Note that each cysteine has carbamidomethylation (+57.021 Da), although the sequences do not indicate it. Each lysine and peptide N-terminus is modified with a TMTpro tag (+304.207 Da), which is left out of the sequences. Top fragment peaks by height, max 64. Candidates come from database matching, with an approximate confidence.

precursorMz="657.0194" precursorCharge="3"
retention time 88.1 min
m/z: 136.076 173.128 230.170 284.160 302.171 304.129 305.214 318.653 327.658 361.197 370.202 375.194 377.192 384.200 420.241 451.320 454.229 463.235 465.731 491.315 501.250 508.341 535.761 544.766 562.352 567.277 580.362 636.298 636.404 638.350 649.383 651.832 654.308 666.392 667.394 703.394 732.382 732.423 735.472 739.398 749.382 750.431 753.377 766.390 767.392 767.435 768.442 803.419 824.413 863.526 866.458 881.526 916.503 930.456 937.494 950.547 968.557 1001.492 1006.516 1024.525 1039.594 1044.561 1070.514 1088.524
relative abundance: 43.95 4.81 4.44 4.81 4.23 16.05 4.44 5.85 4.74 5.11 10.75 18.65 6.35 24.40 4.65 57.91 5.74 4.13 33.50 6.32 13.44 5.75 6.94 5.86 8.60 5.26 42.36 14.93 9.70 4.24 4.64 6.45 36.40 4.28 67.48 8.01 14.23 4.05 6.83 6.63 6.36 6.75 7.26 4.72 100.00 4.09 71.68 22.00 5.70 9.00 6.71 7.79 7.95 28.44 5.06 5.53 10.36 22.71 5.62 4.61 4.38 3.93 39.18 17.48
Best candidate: DM(+15.99)SLYASLTSEK, secure
Modified residues: oxidation on M2
Molecular formula: C73[13C]14H143N15[15N]4O29S
Monoisotopic mass: 1968.0371 Da
Mass error: -0.4 ppm
Share of listed intensity explained: 68%
Organism: Homo sapiens
Stretches of unproven order: none
Annotated peaks: 767.392 b4 | 768.442 y4 | 667.394 y3 | 451.320 y1 | 136.076 imm Y | 580.362 y2 | 1070.514 b7-H2O | 654.308 b3 | 930.456 b5 | 1001.492 b6 | 1088.524 b7 | 636.298 b3-H2O | 968.557 y6 | 562.352 y2-H2O | 703.394 b4-CH4SO | 881.526 y5 | 750.431 y4-H2O | 866.458 b5-CH4SO | 739.398 a4 | 749.382 b4-H2O | 950.547 y6-H2O | 567.277 b2 | 937.494 b6-CH4SO | 284.160 internal SLT-H2O | 420.241 b1 | 649.383 y3-H2O | 1024.525 b7-CH4SO | 305.214 cleaved tag | 1039.594 y7 | 302.171 internal SLT

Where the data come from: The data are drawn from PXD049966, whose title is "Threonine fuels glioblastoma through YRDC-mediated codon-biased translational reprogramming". Species: Homo sapiens. Sample conditions: strain: GSC456; material: glioblastoma stem cells; health: glioblastoma; fraction: 04. Digestion of the proteins employed trypsin. The mass spectrometer used was Orbitrap Fusion Lumos, with HCD as the fragmentation method.